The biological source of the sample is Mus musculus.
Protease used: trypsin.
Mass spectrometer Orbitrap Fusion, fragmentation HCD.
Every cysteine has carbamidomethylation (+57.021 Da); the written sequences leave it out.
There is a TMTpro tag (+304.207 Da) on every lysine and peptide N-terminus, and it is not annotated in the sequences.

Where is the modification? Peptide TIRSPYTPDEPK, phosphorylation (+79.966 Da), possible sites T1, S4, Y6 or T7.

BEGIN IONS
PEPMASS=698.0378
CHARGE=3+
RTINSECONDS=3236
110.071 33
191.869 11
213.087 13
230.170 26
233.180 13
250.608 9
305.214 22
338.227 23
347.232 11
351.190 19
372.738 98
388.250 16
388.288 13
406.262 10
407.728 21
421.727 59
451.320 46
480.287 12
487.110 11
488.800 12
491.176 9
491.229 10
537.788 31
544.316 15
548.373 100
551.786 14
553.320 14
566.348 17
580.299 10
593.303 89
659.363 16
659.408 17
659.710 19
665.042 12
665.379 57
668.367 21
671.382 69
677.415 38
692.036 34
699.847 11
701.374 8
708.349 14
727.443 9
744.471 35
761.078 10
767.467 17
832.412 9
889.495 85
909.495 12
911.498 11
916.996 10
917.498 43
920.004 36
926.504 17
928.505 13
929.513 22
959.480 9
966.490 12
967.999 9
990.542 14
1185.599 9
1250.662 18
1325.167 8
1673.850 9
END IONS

Site = S4; peptide = TIRS(ph)PYTPDEPK. S4 accounts for b4 2+ at 421.727 and y8 at 1250.662, which Y6 cannot do. Putting the modification on S4 matches b3 2+ at 338.227 and b1 at 406.262; putting it on T1 does not. The observation of b4 2+ at 421.727, b6 2+ at 551.786 and y8 at 1250.662 is consistent with S4 and inconsistent with T7.

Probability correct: 0.99
Annotated peaks: 213.087 = int. PD | 305.214 = tag ion | 338.227 = b3 2+ | 372.738 = b4-H3PO4 2+ | 406.262 = b1 | 421.727 = b4 2+ | 451.320 = y1 | 548.373 = y2 | 551.786 = b6 2+ | 553.320 = b7-H3PO4 2+ | 593.303 = b7-H2O 2+ | 659.363 = b9-H3PO4 2+ | 659.408 = y3-H2O | 665.379 = prec-H3PO4 3+ | 677.415 = y3 | 692.036 = prec-H2O 3+ | 708.349 = b9 2+ | 744.471 = b4-H3PO4 | 889.495 = y5 | 990.542 = y6 | 1185.599 = b7-H2O | 1250.662 = y8